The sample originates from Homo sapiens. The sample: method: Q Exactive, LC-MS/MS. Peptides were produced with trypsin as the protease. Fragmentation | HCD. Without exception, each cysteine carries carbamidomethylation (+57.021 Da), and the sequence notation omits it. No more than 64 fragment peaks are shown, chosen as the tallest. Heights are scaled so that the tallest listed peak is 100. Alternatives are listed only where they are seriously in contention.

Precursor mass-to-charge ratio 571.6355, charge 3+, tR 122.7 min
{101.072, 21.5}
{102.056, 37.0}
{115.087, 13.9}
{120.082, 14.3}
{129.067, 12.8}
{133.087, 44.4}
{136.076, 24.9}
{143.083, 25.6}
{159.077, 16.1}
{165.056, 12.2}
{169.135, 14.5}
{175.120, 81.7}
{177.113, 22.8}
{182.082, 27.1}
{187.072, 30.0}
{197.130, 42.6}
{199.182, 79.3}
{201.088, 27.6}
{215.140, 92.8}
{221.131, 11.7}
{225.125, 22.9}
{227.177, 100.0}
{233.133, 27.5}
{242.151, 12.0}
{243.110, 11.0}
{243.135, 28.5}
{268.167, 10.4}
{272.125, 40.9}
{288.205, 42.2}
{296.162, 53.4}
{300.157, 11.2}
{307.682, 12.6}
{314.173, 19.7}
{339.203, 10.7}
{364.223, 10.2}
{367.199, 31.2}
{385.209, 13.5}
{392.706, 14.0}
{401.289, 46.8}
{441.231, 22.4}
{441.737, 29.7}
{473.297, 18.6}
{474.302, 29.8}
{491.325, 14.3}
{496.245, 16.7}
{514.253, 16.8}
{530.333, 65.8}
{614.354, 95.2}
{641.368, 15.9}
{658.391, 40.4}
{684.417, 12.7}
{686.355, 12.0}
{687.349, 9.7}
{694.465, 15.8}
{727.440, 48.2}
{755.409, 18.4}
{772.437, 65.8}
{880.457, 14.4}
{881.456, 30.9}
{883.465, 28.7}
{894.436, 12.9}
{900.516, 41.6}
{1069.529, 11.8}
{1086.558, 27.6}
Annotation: 101.072 (immonium Q); 102.056 (a1); 115.087 (internal AA-CO); 143.083 (internal AA); 159.077 (internal GE-CO); 175.120 (y1); 187.072 (internal GE); 199.182 (internal LI-CO); 201.088 (internal AE); 215.140 (a2); 225.125 (b2-H2O); 227.177 (internal LI); 243.110 (internal QN); 243.135 (b2); 272.125 (internal AAE); 288.205 (y2); 296.162 (b3-H2O); 300.157 (internal ELG); 314.173 (b3); 367.199 (b4-H2O); 385.209 (b4); 401.289 (y3); 496.245 (b5-H2O); 514.253 (b5); 530.333 (y4); 641.368 (y5-NH3); 658.391 (y5); 755.409 (y6-NH3); 772.437 (y6); 883.465 (y7-NH3); 1069.529 (y9-NH3); 1086.558 (y9)
Ranked matches:
  EIAAELGEQNQELIR (prob. 0.99)
Mods: none
Explained intensity: 61%
Bonds covered: 11 of 14
Source protein: Nucleolar protein 9 (NOP9, Q86U38)
Protein positions: 579-593
Taxon: Homo sapiens
Observed mass: 1711.885 Da
Stretches of unproven order: E1-I2, G7-Q9